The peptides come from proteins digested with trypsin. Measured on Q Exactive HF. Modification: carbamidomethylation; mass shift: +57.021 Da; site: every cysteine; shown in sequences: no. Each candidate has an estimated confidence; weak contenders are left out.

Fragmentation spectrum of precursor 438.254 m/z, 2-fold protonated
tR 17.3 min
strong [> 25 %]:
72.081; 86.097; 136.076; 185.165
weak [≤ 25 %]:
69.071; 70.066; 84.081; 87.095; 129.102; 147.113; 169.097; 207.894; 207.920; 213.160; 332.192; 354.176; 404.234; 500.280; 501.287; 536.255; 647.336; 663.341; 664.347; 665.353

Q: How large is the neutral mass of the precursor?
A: 874.493 Da, the result of (m/z minus 1.00728) times 2.

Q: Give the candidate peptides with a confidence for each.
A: VIYPAGQK [good]

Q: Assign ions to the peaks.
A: 147.11: y1, 332.19: y3, 500.28: y5, 663.34: y6, 213.16: b2, 129.10: y1-H2O, 185.17: a2, 169.10: internal PA, 354.18: internal PAGQ, 70.07: imm P, 72.08: imm V, 84.08: imm K-NH3, 86.10: imm L/I, 136.08: imm Y

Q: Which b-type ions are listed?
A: b2.